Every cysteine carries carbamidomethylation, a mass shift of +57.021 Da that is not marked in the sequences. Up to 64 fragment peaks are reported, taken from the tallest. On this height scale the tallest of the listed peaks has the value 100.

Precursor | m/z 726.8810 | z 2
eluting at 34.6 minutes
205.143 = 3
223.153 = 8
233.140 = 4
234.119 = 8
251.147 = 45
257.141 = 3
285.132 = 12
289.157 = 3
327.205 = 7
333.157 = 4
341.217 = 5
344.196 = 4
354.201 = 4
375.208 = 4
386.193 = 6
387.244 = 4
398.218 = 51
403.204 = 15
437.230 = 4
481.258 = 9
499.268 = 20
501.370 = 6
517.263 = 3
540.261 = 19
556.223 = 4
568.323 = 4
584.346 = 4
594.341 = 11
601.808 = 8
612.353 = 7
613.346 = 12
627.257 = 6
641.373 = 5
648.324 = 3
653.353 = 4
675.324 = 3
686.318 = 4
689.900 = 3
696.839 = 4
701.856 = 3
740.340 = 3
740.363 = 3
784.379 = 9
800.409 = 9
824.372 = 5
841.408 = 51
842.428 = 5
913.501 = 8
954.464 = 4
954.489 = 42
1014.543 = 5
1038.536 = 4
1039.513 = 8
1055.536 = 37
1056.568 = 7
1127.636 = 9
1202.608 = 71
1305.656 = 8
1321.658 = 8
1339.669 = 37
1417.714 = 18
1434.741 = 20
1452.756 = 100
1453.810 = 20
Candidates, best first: {"LHFTLGMLHNNR": "secure"}
PTMs: none
Monoisotopic mass: 1451.7456 Da
Precursor error: +1.3 ppm
Bonds covered: 10 of 11
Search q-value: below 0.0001
From protein: TetR-family transcriptional regulator (CCNA_02161, A0A0H3C9Q1)
Residues: 174-185
Measured neutral mass: 1451.747 Da
Assigned peaks:
- 289.157: y2+
- 403.204: y3+
- 540.261: y4+
- 653.353: y5+
- 784.379: y6+
- 841.408: y7+
- 954.489: y8+
- 1055.536: y9+
- 1202.608: y10+
- 601.808: y10++
- 1339.669: y11+
- 251.147: b2+
- 398.218: b3+
- 499.268: b4+
- 612.353: b5+
- 800.409: b7+
- 913.501: b8+
- 824.372: y7-NH3+
- 1321.658: y11-H2O+
- 233.140: b2-H2O+
- 481.258: b4-H2O+
- 594.341: b5-H2O+
- 223.153: a2+
- 1452.756: precursor+
- 257.141: int HF-CO
- 285.132: int HF

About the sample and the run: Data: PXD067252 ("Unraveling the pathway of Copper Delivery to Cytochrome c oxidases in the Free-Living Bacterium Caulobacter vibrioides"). Source species: Caulobacter vibrioides NA1000. Recorded for this sample: strain: NA1000; material: whole cells. Cleavage enzyme: trypsin. The data come from timsTOF Pro.